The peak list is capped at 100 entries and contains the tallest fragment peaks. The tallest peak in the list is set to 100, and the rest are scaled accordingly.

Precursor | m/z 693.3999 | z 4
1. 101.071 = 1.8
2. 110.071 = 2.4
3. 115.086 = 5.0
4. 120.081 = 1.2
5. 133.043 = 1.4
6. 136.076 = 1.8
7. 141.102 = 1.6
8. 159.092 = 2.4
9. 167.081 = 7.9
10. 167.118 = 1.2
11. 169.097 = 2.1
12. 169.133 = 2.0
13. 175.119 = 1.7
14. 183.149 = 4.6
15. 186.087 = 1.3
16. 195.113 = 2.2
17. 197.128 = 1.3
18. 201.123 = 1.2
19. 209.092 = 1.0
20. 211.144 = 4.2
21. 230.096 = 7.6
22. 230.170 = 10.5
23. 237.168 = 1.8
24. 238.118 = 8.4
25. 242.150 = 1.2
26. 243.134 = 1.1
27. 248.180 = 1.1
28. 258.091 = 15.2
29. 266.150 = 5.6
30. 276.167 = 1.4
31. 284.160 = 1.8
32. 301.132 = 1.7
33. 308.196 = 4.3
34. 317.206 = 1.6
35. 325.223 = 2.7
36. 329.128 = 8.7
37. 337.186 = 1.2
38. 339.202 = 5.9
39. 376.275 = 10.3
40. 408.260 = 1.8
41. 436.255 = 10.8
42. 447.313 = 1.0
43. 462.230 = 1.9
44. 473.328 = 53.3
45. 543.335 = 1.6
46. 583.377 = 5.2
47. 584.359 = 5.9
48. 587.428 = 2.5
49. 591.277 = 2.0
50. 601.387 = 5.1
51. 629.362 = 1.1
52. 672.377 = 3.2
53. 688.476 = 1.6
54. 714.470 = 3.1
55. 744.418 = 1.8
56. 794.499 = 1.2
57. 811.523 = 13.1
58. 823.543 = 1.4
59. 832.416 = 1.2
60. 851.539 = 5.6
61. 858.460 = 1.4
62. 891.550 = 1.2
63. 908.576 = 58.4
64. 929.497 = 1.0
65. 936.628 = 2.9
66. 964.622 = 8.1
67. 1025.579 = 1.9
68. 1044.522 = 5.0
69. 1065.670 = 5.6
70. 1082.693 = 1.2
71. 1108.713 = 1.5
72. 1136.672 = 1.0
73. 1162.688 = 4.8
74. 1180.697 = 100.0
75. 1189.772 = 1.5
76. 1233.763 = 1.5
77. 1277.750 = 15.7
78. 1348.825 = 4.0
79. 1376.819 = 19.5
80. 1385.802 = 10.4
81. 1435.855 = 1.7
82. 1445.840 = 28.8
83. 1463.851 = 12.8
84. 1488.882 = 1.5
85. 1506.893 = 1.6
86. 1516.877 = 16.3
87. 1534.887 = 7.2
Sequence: [TMT6plex]-K[TMT6plex]TYITDPVSAPC[Carbamidomethyl]APPLQPK[TMT6plex] (very strong, 99%)
Molecular formula: C118[13C]12H211N26[15N]3O34S; Calculated monoisotopic mass: 2769.5708 Da; Precursor error: -0.1 ppm; Explained intensity: 85%; Cleavages seen: 16 of 18; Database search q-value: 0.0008; Organism: Homo sapiens; Measured neutral mass: 2769.570 Da
Peak annotations:
376.275,y1 +K[TMT6plex]
473.328,y2 +P
237.168,y2++
601.387,y3 +Q
714.470,y4 +L
811.523,y5 +P
908.576,y6 +P
587.428,b1 +[TMT6plex]-K[TMT6plex]
688.476,b2 +T
851.539,b3 +Y
964.622,b4 +I
1065.670,b5 +T
1180.697,b6 +D
1277.750,b7 +P
1376.819,b8 +V
1463.851,b9 +S
1534.887,b10 +A
583.377,y3-H2O
584.359,y3-NH3
794.499,y5-NH3
891.550,y6-NH3
1162.688,b6-H2O
1445.840,b9-H2O
1516.877,b10-H2O
823.543,a3
936.628,a4
1348.825,a8
1435.855,a9
1506.893,a10
141.102,AP-CO internal
167.118,PP-CO internal
169.097,AP internal
169.133,PV-CO internal
183.149,PL-CO internal
195.113,PP internal
197.128,PV internal
211.144,PL internal
230.096,PC[Carbamidomethyl]-CO internal
242.150,LQ internal
258.091,PC[Carbamidomethyl] internal
266.150,APP internal
284.160,PVS internal
308.196,PPL internal
329.128,APC[Carbamidomethyl] internal
339.202,PLQ internal
436.255,PPLQ internal
101.071,Q immonium
133.043,C(cam) immonium
136.076,Y immonium
230.170,intact tag

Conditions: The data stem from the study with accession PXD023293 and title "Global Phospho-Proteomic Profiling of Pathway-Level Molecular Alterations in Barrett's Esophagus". The material is from Homo sapiens. Recorded for this sample: material: esophageal biopsy; multiplexed: Barrett's esophagus, paired adjacent normal and non-Barrett's control biopsies. Peptides were produced with trypsin as the protease. Data acquired on Q Exactive HF-X. Peaks come from MaxQuant's processed lists, in which most multiply charged fragments are given as 1+.